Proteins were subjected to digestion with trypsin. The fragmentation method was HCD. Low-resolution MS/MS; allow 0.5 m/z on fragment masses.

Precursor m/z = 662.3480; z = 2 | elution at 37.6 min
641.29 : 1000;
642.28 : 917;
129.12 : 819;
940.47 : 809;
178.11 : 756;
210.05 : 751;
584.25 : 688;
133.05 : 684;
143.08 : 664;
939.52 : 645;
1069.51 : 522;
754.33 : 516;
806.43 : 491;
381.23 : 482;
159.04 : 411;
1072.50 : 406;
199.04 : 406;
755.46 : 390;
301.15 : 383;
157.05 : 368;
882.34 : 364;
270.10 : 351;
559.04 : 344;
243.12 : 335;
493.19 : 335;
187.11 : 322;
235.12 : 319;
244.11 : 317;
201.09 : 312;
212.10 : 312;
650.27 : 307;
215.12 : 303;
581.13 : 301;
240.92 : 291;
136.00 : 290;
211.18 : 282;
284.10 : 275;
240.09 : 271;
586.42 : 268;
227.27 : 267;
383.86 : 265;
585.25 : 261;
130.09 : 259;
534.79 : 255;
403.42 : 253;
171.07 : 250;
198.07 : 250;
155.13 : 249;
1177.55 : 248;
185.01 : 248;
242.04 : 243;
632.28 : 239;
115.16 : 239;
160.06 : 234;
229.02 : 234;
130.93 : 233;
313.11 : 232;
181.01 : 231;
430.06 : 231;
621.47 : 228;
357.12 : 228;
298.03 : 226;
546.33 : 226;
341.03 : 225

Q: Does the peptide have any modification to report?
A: No reportable modification.

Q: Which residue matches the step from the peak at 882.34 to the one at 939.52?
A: The gap amounts to 57.18; the matching residue is glycine (G) at residue mass 57.02.

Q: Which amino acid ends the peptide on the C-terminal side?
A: Lysine, symbol K.

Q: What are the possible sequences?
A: AALEGGALGPGEGPK
Confidence: high, 99%

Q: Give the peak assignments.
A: 115.16: a2+, 129.12: y1-H2O+, 143.08: b2+, 284.10: y3-NH3+, 301.15: y3+, 357.12: a4+, 430.06: y4+, 534.79: y12++, 584.25: y6+, 585.25: y6+ 13C, 641.29: y7+, 754.33: y8+, 882.34: y10+, 939.52: y11+, 1177.55: b14+